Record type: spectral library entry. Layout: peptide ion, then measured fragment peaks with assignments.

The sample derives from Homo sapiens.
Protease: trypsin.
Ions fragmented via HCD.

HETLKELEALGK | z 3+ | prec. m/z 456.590
110.0714 62 immonium H
120.0809 8
129.1022 100 y1-H2O
130.0862 20 y1-NH3
136.0755 60
147.1126 20 y1
155.0811 12
173.0914 9 internal EA-CO
175.1187 14
183.0759 7 internal EA-H2O
185.1642 8
186.1231 14 y2-H2O
195.1121 10
197.1281 13 internal TL-H2O
201.0867 10 internal EA
201.1234 8
204.1340 46 y2
215.1387 21 internal TL
226.1183 11
229.1180 10
235.1437 20
239.1130 15 a2
243.1336 17 internal EL
244.1284 15
249.0979 10 b2-H2O
267.1080 43 b2
281.6635 21
288.2020 9
306.1192 10
314.1720 11 internal LEA
317.2181 19 y3
331.1959 8
350.1456 10 b3-H2O
360.6869 24 b6-H2O++
368.1555 25 b3
369.6928 20 b6++
387.7386 12
388.2548 30 y4
412.2402 8
425.2589 24
426.2247 8
435.2334 8
443.2593 24
452.2609 24
453.2480 12 a4
463.2278 18 b4-H2O
481.2385 26 b4
498.2664 13
499.2845 11 y5-H2O
501.7958 20
517.2979 31 y5
551.3278 7 y10++
562.3203 34
583.3114 11
606.8422 7 y11-H2O++
609.3381 11 b5
630.3823 35 y6
661.3933 12
720.3666 10 b6-H2O
741.4115 10 y7-H2O
759.4217 30 y7
774.4699 9
887.5155 7 y8
903.5084 12
Assignment confidence: high, 99%